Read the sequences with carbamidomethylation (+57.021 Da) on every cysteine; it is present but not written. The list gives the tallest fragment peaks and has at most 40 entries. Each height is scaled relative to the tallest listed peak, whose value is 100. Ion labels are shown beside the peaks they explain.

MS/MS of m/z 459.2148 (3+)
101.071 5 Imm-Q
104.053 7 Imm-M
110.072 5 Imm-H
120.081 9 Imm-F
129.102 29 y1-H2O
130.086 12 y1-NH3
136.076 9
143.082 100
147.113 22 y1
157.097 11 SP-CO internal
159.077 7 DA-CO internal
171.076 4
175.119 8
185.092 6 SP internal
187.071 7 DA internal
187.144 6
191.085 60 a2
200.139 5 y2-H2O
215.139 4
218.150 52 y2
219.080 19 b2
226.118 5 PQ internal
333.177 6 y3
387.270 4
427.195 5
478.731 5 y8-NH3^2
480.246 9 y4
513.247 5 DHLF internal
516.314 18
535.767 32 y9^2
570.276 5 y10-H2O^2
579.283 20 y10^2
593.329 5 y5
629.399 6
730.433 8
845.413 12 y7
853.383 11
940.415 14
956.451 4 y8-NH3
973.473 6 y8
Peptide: SMSPQDHLFDAK
Certainty: 0.99
Runners-up: none in contention
PTMs: none; Theoretical neutral mass: 1374.6238 Da; Share of listed intensity explained: 65%; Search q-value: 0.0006; From protein: Hemerythrin domain-containing protein (EHO51_11945, A0A3G8M705); Observed mass: 1374.623 Da; Specificity: one end was not made by the enzyme; Order not shown by the fragments: S1-M2, D6-H7

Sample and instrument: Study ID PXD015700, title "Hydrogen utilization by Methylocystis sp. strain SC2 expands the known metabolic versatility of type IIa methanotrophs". Taxonomy: Methylocystis hydrogenophila. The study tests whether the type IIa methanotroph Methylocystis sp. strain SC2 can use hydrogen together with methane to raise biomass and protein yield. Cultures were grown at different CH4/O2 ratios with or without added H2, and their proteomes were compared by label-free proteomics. Recorded for this sample: strain: SC2; material: cells. Digestion protease: trypsin. Recorded on Q Exactive.